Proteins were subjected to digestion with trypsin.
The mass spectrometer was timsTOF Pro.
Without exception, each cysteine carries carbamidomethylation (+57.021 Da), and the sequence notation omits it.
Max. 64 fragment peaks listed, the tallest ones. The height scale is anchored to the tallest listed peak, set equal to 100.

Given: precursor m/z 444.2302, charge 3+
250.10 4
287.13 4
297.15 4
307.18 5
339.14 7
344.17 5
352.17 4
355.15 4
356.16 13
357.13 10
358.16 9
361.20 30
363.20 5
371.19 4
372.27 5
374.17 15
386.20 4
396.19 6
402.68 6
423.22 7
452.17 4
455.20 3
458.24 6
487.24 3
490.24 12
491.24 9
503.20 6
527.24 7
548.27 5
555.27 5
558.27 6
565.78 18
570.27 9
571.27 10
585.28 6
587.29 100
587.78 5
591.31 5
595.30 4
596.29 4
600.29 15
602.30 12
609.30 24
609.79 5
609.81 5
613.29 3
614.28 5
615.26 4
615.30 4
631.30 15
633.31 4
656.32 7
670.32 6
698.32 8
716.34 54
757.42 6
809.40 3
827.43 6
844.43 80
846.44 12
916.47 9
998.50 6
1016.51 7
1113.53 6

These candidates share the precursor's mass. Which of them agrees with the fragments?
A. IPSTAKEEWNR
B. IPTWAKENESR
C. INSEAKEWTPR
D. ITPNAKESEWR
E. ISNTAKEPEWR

E, ISNTAKEPEWR.

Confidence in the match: 0.99
Explained peaks: 287.13 internal-NTA, 297.15 b3-18, 344.17 y2-17, 361.20 y2, 374.17 internal-SNTA, 458.24 y7^2, 487.24 b5, 490.24 y3, 565.78 y9^2, 570.27 y4-17, 587.29 y4, 600.29 y10-18^2, 609.30 y10^2, 698.32 y5-18, 716.34 y5, 844.43 y6, 998.50 y8-18, 1016.51 y8, 1113.53 y9-17